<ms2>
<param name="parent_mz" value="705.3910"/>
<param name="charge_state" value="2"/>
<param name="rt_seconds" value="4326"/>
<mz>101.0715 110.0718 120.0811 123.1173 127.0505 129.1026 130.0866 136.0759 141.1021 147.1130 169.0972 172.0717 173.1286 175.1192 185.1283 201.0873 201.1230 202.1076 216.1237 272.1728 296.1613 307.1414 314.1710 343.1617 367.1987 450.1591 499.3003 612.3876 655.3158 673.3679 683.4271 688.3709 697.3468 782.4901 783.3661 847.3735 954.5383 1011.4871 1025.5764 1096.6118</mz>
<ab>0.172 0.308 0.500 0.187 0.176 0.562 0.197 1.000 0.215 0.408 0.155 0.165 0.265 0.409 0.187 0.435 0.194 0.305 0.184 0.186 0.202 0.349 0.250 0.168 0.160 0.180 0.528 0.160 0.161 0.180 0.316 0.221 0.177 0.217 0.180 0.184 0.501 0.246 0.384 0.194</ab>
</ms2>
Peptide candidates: {"EALAAGDVALPQVR": "almost certain"}
Calculated mass: 1408.7674 Da; Cleavages seen: 9 of 13; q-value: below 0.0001; Taxon: Mus musculus
Fragment annotation: 175.1192 y1; 499.3003 y4; 612.3876 y5; 683.4271 y6; 782.4901 y7; 954.5383 y9; 1025.5764 y10; 1096.6118 y11; 201.0873 b2; 314.1710 b3; 296.1613 b3-H2O; 367.1987 b4-H2O; 343.1617 int(AGDV); 101.0715 Q immonium

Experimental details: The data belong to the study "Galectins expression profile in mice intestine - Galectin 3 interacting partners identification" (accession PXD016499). The sample under study is from Mus musculus. Experimental condition: strain: C57BL/6; material: jejunum enterocytes. The sample was digested using trypsin. The method of fragmentation was HCD.